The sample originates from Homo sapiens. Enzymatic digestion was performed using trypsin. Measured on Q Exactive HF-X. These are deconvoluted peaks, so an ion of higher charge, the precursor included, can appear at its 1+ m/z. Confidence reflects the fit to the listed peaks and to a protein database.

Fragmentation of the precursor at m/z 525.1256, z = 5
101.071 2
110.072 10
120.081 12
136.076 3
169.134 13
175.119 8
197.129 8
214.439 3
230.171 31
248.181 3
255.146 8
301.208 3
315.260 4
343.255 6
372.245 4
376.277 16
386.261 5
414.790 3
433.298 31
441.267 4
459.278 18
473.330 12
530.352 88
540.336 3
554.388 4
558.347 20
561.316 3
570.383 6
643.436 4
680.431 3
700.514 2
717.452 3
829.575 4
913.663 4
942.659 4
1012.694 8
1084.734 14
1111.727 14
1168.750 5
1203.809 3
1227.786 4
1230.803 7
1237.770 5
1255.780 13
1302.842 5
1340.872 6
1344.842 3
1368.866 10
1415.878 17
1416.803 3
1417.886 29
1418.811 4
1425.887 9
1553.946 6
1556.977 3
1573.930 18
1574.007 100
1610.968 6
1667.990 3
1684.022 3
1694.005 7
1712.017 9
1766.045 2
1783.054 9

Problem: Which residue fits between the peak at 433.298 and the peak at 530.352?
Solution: The match is proline (P): gap 97.054, residue mass 97.053.

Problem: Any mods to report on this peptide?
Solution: Yes, the following: a TMT 6/10/11-plex tag on the N-terminus, a TMT 6/10/11-plex tag on K7 and a TMT 6/10/11-plex tag on K21.

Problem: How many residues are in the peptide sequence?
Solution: It contains 21 residues.

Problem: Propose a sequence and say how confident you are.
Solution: (+229.16)-AASVPVK(+229.16)GSLGQGTAPVLPGK(+229.16), probability 0.99

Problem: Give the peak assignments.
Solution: y1 at 376.277 | y2 at 433.298 | y3 at 530.352 | y4 at 643.436 | b1 at 301.208 | b2 at 372.245 | b3 at 459.278 | b4 at 558.347 | b7 at 1111.727 | b8 at 1168.750 | b9 at 1255.780 | b10 at 1368.866 | b11 at 1425.887 | b12 at 1553.946 | b13 at 1610.968 | b14 at 1712.017 | b15 at 1783.054 | b3-H2O at 441.267 | b4-H2O at 540.336 | b9-H2O at 1237.770 | b14-H2O at 1694.005 | a9 at 1227.786 | a10 at 1340.872 | a14 at 1684.022 | int(VP-CO) at 169.134 | int(VP) at 197.129 | int(PVK(+229.16)) at 554.388 | imm. Q at 101.071 | intact tag at 230.171

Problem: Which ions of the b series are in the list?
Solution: b1, b2, b3, b4, b7, b8, b9, b10, b11, b12, b13, b14 and b15.